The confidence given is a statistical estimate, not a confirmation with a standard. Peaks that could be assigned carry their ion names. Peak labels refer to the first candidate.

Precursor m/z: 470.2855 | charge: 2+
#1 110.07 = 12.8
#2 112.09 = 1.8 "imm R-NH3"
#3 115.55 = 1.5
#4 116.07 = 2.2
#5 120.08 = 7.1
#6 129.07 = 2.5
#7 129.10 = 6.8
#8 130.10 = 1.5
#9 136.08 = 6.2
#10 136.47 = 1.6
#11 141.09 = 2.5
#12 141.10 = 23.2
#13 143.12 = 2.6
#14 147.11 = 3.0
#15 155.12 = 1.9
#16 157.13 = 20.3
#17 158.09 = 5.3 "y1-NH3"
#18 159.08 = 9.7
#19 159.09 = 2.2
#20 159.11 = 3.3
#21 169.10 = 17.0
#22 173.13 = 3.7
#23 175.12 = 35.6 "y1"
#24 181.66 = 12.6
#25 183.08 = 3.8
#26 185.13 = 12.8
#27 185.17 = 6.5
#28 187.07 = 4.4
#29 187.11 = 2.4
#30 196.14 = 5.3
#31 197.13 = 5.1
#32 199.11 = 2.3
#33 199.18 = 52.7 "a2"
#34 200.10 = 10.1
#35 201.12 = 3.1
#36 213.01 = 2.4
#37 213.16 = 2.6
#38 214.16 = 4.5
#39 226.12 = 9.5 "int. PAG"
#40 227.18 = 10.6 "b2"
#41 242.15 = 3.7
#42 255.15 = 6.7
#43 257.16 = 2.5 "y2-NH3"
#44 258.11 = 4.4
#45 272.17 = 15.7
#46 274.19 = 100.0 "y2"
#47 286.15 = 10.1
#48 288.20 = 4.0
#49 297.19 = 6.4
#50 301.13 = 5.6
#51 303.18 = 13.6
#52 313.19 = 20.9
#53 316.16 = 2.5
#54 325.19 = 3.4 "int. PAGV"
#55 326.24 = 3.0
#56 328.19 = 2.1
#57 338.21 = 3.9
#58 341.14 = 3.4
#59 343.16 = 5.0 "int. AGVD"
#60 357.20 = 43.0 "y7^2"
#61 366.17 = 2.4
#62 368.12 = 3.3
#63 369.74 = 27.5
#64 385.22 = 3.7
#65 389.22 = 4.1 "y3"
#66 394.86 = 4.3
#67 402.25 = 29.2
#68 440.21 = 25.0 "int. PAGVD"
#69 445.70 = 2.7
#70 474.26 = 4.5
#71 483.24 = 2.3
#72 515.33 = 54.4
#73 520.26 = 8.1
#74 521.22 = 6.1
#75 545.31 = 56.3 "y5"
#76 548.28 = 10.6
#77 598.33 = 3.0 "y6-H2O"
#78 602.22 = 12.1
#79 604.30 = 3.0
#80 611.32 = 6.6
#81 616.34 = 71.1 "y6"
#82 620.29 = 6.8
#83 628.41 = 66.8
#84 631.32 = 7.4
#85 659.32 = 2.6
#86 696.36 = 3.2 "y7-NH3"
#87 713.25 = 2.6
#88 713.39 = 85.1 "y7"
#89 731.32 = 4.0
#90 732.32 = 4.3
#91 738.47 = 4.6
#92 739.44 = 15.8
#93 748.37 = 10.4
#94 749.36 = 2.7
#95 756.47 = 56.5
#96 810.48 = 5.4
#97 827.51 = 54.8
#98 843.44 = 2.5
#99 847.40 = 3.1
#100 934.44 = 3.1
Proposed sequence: LIPAGVDVR
Confidence in the match: 99%
Calculated monoisotopic mass: 938.5549 Da; Precursor error: +1.6 ppm; Protein match: Exonuclease (Rv3259, O53352); Organism: Mycobacterium tuberculosis; Measured neutral mass: 938.556 Da
Another precursor seems to contribute: IAQLLVQR, charge 2, m/z 470.80; its peaks: b2 185.13, y2 303.18, b3 313.19, y3 402.25, y4 515.33, y5 628.41, y6 756.47, y7 827.51

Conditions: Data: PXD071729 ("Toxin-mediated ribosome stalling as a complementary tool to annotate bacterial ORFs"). The origin of the sample is Mycobacterium tuberculosis H37Rv. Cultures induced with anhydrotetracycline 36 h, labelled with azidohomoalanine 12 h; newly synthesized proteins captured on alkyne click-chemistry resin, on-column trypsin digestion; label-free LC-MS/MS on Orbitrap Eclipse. Protease used: trypsin. MS instrument: Orbitrap Eclipse.